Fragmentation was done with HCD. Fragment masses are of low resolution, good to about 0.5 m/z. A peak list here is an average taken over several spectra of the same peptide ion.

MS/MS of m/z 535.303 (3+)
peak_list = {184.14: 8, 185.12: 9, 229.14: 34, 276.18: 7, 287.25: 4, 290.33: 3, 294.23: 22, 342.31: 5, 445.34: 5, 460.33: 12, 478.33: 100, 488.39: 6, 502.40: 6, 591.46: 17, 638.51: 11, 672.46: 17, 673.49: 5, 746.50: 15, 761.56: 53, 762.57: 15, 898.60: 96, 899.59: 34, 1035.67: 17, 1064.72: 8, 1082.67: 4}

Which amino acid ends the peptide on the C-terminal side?
K (lysine).

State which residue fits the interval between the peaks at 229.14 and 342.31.
The observed gap, 113.17, agrees with the residue mass of leucine or isoleucine (L/I), 113.08.

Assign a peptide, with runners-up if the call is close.
DIINIHHGLLPSFK
Match confidence: 99%
Other candidates: n/a

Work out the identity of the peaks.
229.14 [b2+], 294.23 [y2+], 342.31 [b3+], 460.33 [y4-H2O+], 478.33 [y4+], 591.46 [y5+], 761.56 [y7+], 762.57 [y7+ 13C], 898.60 [y8+], 899.59 [y8+ 13C], 1035.67 [y9+]